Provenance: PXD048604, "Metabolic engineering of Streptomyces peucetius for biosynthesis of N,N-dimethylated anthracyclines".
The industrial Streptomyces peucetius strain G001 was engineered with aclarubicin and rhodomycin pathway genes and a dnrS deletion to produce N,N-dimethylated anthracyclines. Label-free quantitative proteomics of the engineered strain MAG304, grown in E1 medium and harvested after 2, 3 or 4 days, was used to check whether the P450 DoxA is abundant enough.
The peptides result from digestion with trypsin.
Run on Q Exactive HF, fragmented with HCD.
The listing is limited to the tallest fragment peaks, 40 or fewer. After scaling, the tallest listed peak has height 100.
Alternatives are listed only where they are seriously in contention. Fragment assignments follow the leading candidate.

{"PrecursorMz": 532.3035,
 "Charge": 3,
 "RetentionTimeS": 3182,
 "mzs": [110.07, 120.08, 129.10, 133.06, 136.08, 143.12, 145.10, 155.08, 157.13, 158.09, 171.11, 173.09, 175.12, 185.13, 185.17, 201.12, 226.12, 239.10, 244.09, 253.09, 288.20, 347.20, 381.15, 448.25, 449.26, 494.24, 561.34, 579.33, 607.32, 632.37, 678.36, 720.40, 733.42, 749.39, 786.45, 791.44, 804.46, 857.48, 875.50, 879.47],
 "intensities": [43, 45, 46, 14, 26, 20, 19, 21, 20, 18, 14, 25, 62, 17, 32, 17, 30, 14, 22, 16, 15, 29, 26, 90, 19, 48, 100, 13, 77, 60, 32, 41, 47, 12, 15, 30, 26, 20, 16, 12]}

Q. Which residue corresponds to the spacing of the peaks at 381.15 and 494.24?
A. Spacing 113.09 -> leucine or isoleucine (L/I), residue mass 113.08.

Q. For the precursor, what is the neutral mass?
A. M = (m/z − 1.00728) × 3 = 1593.889 Da.

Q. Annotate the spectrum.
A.
561.34 y5
448.25 y4
607.32 b6
175.12 y1
632.37 y6
494.24 b5
733.42 y7
110.07 H immonium
720.40 b7
791.44 b8
347.20 y3
381.15 b4
804.46 y8
173.09 int(AT)
155.08 int(AT-H2O)
857.48 y9-H2O
157.13 int(IA-CO)
145.10 int(AT-CO)
158.09 y1-NH3
185.13 int(IA)
875.50 y9
253.09 int(HD)
786.45 y8-H2O
579.33 a6

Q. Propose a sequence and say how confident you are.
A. GAHDLIIAATALTTAR
Posterior probability: 99%